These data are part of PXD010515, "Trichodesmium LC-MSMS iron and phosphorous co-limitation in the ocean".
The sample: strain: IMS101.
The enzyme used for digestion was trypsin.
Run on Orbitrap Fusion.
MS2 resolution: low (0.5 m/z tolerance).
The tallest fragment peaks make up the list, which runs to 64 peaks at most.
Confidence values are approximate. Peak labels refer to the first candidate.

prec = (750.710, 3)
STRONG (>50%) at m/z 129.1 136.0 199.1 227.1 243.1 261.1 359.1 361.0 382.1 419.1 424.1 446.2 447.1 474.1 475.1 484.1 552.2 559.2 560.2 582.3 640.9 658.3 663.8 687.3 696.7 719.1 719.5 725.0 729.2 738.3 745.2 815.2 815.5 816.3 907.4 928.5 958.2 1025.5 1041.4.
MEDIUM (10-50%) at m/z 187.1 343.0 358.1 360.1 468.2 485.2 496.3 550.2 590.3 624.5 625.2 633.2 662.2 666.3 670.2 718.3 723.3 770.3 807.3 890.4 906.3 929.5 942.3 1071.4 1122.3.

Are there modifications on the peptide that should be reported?
No, none to report.

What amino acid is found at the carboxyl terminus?
Arginine, symbol R.

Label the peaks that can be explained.
| m/z | ion |
|---|---|
| 136.0 | immonium Y |
| 359.1 | y3 |
| 446.2 | y4 |
| 559.2 | y5 |
| 662.2 | b12 2+ |
| 687.3 | y6 |
| 718.3 | b13 2+ |
| 723.3 | b7 |
| 815.5 | y7 |
| 928.5 | y8 |
| 929.5 | y8 13C |
| 1041.4 | y9 |

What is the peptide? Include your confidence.
FANYVAGENDQIIQQLSPSR [secure, 99%]

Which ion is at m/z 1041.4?
m/z 1041.4, ion y9, the last 9 residues (IIQQLSPSR), charge 1+.

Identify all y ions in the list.
y3, y4, y5, y6, y7, y8 and y9.

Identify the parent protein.
FAD dependent oxidoreductase (Tery_2018, Q113Q8), residues 375 to 394.